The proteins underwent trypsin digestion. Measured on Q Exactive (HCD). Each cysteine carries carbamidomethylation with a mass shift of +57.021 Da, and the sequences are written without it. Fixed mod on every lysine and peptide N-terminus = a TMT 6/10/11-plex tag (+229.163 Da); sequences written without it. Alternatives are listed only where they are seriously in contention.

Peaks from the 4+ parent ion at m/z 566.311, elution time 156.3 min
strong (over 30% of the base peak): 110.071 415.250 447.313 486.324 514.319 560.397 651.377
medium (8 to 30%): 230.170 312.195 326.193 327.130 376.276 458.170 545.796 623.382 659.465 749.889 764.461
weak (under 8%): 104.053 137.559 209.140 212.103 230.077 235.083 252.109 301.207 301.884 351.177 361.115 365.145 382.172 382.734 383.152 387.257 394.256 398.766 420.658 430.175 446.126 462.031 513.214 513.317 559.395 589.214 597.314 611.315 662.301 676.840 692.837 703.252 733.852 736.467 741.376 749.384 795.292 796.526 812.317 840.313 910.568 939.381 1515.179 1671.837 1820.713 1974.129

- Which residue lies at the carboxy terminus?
  Residue: lysine (K).

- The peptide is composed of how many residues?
  A total of 16 residues.

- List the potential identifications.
  ANVHIPNDMMNHVLAK
Confidence in the match: 0.99
Not ruled out: nothing close

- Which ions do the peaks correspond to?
  m/z 104.053: imm(M)
m/z 110.071: imm(H)
m/z 212.103: int PN
m/z 230.077: int ND
m/z 230.170: intact tag
m/z 252.109: int NH
m/z 301.207: b1
m/z 326.193: b4 2+
m/z 327.130: int PND
m/z 351.177: int NVH
m/z 361.115: int NDM
m/z 376.276: y1
m/z 382.734: b5 2+
m/z 383.152: int MNH
m/z 387.257: a2
m/z 398.766: y5 2+
m/z 415.250: b2
m/z 447.313: y2
m/z 458.170: int PNDM
m/z 486.324: a3
m/z 514.319: b3
m/z 545.796: b8 2+
m/z 560.397: y3
m/z 589.214: int PNDMM
m/z 611.315: b9 2+
m/z 623.382: a4
m/z 651.377: b4
m/z 659.465: y4
m/z 676.840: b10 2+
m/z 703.252: int PNDMMN
m/z 733.852: b11 2+
m/z 736.467: a5
m/z 741.376: y11-NH3 2+
m/z 749.889: y11 2+
m/z 764.461: b5
m/z 796.526: y5
m/z 910.568: y6

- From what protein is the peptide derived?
  Nebulin (Neb, A0A571BF58), residues 5266 to 5281.